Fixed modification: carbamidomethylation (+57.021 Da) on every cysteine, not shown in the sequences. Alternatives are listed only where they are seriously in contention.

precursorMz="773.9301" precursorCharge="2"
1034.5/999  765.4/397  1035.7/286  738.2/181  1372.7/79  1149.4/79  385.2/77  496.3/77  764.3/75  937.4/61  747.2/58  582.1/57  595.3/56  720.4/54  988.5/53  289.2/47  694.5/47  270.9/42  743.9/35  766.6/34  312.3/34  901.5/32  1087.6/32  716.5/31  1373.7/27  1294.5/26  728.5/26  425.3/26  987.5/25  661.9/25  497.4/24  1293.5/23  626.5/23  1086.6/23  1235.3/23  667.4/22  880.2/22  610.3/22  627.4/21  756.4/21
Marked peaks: 312.3 = y2, 425.3 = y3, 595.3 = y5, 694.5 = y6, 937.4 = y9, 1034.5 = y10, 661.9 = y12^2, 385.2 = b3, 610.3 = b5, 667.4 = b6, 1372.7 = b13, 764.3 = b7-18, 1035.7 = y10 isotope, 1373.7 = b13 isotope
Proposed sequence: (pyro)-QLCKPGDAVVALHR, near certain
Mods: cyclisation to pyroglutamate on the N-terminus
Elemental formula: C67H111N21O19S
Monoisotopic mass: 1545.8086 Da
Mass error: +23.9 ppm
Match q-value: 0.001
Protein match: Pyruvate kinase (Os04g0677500, Q0J908)
Organism: Oryza sativa
Neutral mass: 1545.846 Da

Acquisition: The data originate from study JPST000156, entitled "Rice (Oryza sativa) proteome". Sample origin: Oryza sativa. The protease used was trypsin. Instrument of acquisition: LTQ Orbitrap. The fragment scans are low resolution (about ±0.5 m/z).